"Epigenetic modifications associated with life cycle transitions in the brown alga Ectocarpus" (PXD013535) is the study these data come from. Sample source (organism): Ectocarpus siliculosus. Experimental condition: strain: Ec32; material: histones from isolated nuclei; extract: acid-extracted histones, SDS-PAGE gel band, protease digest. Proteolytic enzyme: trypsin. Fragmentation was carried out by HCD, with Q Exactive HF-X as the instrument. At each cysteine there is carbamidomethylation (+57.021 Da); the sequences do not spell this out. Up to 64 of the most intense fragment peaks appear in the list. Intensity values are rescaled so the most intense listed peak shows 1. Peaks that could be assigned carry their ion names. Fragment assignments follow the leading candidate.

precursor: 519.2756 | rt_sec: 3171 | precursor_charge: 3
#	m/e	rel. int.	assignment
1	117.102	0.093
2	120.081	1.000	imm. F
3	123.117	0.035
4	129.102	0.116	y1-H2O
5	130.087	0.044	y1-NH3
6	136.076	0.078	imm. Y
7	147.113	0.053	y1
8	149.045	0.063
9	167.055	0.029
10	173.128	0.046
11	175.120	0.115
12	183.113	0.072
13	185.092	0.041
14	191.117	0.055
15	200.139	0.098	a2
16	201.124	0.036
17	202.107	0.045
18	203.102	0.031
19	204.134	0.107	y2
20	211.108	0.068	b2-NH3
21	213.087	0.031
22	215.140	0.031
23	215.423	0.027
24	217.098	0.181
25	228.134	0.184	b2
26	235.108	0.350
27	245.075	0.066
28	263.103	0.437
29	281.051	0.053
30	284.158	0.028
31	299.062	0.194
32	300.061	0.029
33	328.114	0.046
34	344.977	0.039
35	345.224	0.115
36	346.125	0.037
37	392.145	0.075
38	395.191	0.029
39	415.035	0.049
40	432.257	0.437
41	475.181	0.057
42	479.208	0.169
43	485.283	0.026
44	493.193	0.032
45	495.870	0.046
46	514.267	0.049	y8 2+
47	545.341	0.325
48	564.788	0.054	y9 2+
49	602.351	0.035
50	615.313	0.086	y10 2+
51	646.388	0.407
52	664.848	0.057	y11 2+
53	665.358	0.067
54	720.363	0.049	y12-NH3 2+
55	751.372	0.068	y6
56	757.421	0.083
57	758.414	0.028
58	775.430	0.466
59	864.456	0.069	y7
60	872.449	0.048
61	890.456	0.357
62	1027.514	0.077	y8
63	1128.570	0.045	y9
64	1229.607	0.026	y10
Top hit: VQVTTYIFREDGK
Confidence in the match: secure, 99%
Molecular formula: C70H110N18O22 | Calculated mass: 1554.8042 Da | Mass error: +0.5 ppm | Intensity explained: 32% | Protein: Serine protease-like protein (Esi_0071_0026, D7G618) | Position in protein: 358-370 | Species: Ectocarpus siliculosus | Observed mass: 1554.805 Da | Order not shown by the fragments: V1-Q2, F8-D11
Probably mixed in: FDETLSGLR (2+), giving y1 175.12 | b2 263.10 | y3 345.22 | b3 392.15 | y4 432.26 | b4 493.19 | y5 545.34 | y6 646.39 | y7 775.43 | y8 890.46